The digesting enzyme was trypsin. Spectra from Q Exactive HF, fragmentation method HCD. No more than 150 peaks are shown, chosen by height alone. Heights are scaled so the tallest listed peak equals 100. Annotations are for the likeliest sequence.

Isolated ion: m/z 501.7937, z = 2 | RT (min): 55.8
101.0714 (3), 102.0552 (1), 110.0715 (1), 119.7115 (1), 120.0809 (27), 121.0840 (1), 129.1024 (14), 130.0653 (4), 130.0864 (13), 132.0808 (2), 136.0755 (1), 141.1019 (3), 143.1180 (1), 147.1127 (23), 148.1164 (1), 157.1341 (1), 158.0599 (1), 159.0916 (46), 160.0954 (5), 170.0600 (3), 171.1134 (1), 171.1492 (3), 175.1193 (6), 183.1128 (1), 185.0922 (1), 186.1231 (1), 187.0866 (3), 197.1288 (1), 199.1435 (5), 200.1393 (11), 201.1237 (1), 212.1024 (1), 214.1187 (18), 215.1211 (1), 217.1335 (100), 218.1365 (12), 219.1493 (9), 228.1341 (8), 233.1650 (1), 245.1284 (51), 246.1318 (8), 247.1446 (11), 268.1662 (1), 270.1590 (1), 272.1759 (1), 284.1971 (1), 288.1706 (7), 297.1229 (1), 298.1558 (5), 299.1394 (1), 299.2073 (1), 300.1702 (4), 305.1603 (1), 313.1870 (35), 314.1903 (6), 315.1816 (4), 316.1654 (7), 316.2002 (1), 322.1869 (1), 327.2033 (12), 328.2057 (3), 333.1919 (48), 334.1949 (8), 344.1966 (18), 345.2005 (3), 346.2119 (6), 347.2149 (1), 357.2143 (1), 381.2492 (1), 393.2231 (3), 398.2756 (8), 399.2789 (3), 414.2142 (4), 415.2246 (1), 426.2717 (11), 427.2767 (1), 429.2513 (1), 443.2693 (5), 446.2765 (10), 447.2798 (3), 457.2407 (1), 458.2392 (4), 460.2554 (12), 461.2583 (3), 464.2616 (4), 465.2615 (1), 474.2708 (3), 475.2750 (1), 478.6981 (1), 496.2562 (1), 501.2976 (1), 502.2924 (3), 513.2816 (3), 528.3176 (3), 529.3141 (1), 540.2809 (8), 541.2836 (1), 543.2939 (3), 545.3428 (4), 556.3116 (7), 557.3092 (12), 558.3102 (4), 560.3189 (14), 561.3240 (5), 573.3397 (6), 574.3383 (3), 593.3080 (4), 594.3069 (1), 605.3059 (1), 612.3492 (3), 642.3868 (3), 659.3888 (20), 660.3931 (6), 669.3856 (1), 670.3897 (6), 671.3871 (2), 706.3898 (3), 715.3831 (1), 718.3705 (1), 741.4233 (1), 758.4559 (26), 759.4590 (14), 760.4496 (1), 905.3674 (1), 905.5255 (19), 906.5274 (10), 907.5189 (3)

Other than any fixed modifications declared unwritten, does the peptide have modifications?
No, none.

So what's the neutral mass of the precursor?
Computed: 1001.573 Da. Method: (m/z − 1.00728) × 2.

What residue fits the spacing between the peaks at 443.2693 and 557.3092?
Gap: 114.0399 | Match: asparagine (N) | Residue mass: 114.0429

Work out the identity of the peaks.
imm(F) at 120.0809; imm(F) isotope at 121.0840; y1-H2O+ at 129.1024; y1-NH3+ at 130.0864; y1+ at 147.1127; y1+ isotope at 148.1164; imm(W) at 159.0916; imm(W) isotope at 160.0954; int(VV-CO) at 171.1492; int(VN-CO) at 186.1231; int(VV) at 199.1435; int(NI-CO) at 200.1393; int(VN) at 214.1187; int(VN) isotope at 215.1211; a2+ at 217.1335; a2+ isotope at 218.1365; int(FV-CO) at 219.1493; int(NI) at 228.1341; b2+ at 245.1284; b2+ isotope at 246.1318; int(FV) at 247.1446; int(IW-CO) at 272.1759; int(IW) at 300.1702; int(VVN) at 313.1870; int(VVN) isotope at 314.1903; y2-H2O+ at 315.1816; y2-NH3+ at 316.1654; a3+ at 316.2002; int(VNI) at 327.2033; int(VNI) isotope at 328.2057; y2+ at 333.1919; y2+ isotope at 334.1949; b3+ at 344.1966; b3+ isotope at 345.2005; int(FVV) at 346.2119; int(FVV) isotope at 347.2149; int(NIW) at 414.2142; int(VVNI) at 426.2717; int(VVNI) isotope at 427.2767; y3-NH3+ at 429.2513; b4+ at 443.2693; y3+ at 446.2765; y3+ isotope at 447.2798; int(FVVN) at 460.2554; int(FVVN) isotope at 461.2583; int(VNIW) at 513.2816; a5+ at 529.3141; b5-NH3+ at 540.2809; b5-NH3+ isotope at 541.2836; y4-NH3+ at 543.2939; b5+ at 557.3092; b5+ isotope at 558.3102; y4+ at 560.3189; y4+ isotope at 561.3240; y5+ at 659.3888; y5+ isotope at 660.3931; b6+ at 670.3897; b6+ isotope at 671.3871; y6-NH3+ at 741.4233; y6+ at 758.4559; y6+ isotope at 759.4590; y7+ at 905.5255; y7+ isotope at 906.5274

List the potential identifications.
PFVVNIWK (firm)

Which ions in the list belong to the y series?
y1, y2, y3, y4, y5, y6 and y7.

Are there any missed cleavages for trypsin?
No missed cleavages.

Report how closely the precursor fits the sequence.
The calculated m/z comes out at 501.7922, for an error of +3.0 ppm.

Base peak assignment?
m/z 217.1335, ion a2+, the first 2 residues (PF), charge 1+, minus CO.